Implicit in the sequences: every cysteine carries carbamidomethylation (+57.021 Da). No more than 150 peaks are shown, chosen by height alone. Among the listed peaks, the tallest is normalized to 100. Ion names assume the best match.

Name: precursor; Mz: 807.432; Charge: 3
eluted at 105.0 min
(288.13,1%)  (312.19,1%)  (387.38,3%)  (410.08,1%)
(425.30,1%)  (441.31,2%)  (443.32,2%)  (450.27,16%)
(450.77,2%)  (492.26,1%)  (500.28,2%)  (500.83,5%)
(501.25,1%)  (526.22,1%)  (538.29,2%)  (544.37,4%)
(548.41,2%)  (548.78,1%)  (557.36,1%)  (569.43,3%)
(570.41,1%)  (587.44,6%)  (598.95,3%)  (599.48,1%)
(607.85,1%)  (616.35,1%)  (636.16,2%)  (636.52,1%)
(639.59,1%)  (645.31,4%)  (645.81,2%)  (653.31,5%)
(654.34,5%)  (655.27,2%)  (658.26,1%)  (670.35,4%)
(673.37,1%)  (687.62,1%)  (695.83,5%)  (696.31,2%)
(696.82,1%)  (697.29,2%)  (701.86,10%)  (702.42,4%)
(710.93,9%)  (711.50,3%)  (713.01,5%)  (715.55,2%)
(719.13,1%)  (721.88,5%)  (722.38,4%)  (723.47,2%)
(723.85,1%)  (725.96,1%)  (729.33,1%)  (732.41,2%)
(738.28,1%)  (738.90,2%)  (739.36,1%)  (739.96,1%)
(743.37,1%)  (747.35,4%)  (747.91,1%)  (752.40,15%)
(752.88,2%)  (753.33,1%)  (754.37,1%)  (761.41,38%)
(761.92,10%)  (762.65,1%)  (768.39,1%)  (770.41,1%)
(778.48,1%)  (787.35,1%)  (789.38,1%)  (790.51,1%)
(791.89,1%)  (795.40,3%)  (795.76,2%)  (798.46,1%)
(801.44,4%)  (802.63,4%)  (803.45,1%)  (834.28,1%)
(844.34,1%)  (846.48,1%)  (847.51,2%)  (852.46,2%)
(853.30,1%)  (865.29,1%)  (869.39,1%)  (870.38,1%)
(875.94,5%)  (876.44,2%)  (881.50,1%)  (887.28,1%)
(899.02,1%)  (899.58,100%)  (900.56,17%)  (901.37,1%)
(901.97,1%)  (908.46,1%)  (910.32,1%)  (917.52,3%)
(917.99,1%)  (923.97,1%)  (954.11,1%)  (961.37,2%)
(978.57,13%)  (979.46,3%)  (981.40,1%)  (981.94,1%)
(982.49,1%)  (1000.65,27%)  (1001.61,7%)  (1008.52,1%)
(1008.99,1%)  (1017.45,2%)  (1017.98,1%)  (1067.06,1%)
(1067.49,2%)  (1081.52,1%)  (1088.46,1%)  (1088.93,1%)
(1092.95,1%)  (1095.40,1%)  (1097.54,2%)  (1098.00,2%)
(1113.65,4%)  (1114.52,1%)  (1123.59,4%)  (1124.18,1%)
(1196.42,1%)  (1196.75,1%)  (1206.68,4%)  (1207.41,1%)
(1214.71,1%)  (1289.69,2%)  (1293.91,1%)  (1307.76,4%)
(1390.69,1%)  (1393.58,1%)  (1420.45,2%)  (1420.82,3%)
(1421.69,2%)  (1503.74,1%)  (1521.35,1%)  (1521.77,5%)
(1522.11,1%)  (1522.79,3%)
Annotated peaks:
387.38	y3+ +VLR
587.44	y5+ +SI
715.55	y6+ +Q
802.63	y7+ +S
899.58	y8+ +P
450.27	y8++
1000.65	y9+ +T
500.83	y9++
1113.65	y10+ +L
721.88	y13++ +PMT
847.51	b7+
978.57	b8+ +M
1206.68	b10+ +PM
1307.76	b11+ +T
654.34	b11++
1420.82	b12+ +L
710.93	b12++
1521.77	b13+ +T
761.41	b13++
1123.59	b20++
598.95	y11-H2O++
713.01	y13-H2O++
1289.69	b11-H2O+
701.86	b12-H2O++
752.40	b13-H2O++
803.45	y7+ 13C
900.56	y8+ 13C
979.46	b8+ 13C
1001.61	y9+ 13C
1114.52	y10+ 13C
1421.69	b12+ 13C
Proposed sequence: LLVDKYDMPMTLTPSQSIVLR
Reliability: 99%
PTMs: none; Theoretical neutral mass: 2419.2855 Da; Protein match: Assimilatory sulfite reductase (ferredoxin) (AB1Y20_008650, A0AB34IV53); Species: Prymnesium parvum; Measured neutral mass: 2419.274 Da; Order taken from the database: L1-D7, P9-M10, S17-I18, V19-L20

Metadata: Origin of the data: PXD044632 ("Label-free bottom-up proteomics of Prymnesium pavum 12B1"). Derived from Prymnesium parvum. Sample conditions: strain: 12B1; material: lyophilized cell pellet; extract: tryptic peptides (urea/SDS lysate). Protease used: trypsin. Note that the data were acquired on Orbitrap Fusion with CID fragmentation. Fragment m/z values are accurate only to about 0.5.